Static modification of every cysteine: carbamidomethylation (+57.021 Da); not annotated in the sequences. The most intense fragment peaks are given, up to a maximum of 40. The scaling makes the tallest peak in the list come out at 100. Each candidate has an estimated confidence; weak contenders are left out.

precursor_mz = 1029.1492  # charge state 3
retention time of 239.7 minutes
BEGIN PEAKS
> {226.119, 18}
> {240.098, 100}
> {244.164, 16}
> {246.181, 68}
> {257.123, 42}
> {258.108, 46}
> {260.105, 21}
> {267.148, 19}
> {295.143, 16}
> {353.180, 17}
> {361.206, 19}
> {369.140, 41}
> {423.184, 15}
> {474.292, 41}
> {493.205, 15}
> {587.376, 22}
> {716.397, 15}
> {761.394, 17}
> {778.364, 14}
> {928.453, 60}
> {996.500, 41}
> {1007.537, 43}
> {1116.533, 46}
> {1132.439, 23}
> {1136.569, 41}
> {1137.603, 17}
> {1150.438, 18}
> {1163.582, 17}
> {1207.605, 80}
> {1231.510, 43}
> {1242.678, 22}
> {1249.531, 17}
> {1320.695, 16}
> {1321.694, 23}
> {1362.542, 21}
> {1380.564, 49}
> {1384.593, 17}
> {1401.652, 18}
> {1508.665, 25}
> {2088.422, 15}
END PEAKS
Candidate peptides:
1) EQEMTEMRDVMQQQLAEYQELLDVK with an M+1 precursor (0.90)
Mods: none
Elemental formula: C129H210N34O47S3
Theoretical neutral mass: 3083.4250 Da
Share of listed intensity explained: 64%
Source protein: Lamin-B2 (LMNB2, Q03252)
Residues: 357-381
Protein's organism: Homo sapiens
Observed mass: 3084.426 Da (M+1 peak)
Labelled peaks: 240.10 b2-H2O, 246.18 y2, 257.12 internal QQ, 258.11 b2, 260.11 internal MQ, 361.21 y3, 369.14 b3-H2O, 474.29 y4, 587.38 y5, 1007.54 y8, 1132.44 b9-H2O, 1136.57 y9, 1150.44 b9, 1207.61 y10, 1231.51 b10-H2O, 1249.53 b10, 1320.70 y11, 1321.69 y11 isotope, 1362.54 b11-H2O, 1380.56 b11

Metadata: The specimen is from Homo sapiens. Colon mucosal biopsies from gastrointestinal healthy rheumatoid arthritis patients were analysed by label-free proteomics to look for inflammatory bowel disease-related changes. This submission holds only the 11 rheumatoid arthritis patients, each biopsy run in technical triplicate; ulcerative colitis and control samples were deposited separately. The proteins were cleaved with trypsin. MS/MS fragmentation: HCD.